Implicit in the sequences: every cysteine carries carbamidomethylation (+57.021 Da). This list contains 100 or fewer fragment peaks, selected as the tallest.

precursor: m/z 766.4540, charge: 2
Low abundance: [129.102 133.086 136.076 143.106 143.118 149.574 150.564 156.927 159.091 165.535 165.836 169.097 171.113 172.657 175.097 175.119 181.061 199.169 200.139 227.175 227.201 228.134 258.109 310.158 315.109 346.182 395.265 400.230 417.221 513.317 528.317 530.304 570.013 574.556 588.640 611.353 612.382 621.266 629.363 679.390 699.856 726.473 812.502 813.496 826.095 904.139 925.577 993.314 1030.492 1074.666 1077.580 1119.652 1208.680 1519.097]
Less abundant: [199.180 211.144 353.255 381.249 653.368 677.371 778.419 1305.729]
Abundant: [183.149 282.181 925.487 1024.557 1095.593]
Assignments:
ion	m/z
internal AV-28	143.118
internal AV	171.113
y1	175.119
internal IP-28	183.149
a2	199.180
internal IP	211.144
b2	227.175
internal PIA	282.181
y3	346.182
internal PIAV	381.249
internal IPIA	395.265
y4	417.221
internal PIAVF	528.317
y5	530.304
internal PIAVFT	629.363
y12(2+)	653.368
y6	677.371
y7	778.419
y8	925.487
y9	1024.557
y10-18	1077.580
y10	1095.593
y11	1208.680
y12	1305.729
Match: LIPIAVFTFLAGNR
Probability correct: 0.99
Modifications: none
Formula: C74H118N18O17
Theoretical neutral mass: 1530.8922 Da
Measured neutral mass: 1530.893 Da
Specificity: one end was not made by the enzyme
Stretches of unproven order: G12-N13

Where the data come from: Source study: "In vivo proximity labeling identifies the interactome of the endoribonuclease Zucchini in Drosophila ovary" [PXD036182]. Derived from Drosophila melanogaster. Sample conditions: material: ovary; extract: streptavidin-enriched biotinylated peptides. Digestion: trypsin. Data were collected with HCD fragmentation on Orbitrap Eclipse.